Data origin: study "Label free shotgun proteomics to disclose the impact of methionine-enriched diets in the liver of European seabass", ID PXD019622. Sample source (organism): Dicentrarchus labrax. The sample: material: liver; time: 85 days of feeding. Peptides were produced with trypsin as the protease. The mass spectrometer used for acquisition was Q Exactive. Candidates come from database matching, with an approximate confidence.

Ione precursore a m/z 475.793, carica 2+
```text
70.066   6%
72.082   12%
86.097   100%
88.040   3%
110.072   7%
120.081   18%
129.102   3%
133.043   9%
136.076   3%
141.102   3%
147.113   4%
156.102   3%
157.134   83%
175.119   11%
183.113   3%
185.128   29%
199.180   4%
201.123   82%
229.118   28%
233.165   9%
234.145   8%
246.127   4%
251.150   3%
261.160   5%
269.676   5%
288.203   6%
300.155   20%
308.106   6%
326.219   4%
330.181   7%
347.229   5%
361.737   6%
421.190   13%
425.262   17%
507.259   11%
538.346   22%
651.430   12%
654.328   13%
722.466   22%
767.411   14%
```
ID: DIALLHLR (99%)
PTMs: none | Molecular formula: C43H75N13O11 | Calculated monoisotopic mass: 949.5709 Da | Intensity explained: 75% | Backbone bonds with an ion: 6 of 7 | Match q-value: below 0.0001 | Taxon: Dicentrarchus labrax | Stretches of unproven order: D1-I2
Annotated peaks:
ion	m/z
imm. L/I	86.097
a1+	88.040
imm. H	110.072
IA-CO internal	157.134
y1+	175.119
IA internal	185.128
a2+	201.123
b2+	229.118
LH internal	251.150
y4-NH3++	261.160
y4++	269.676
y2+	288.203
b3+	300.155
y5++	326.219
y6++	361.737
y3+	425.262
y4+	538.346
y5+	651.430
y6+	722.466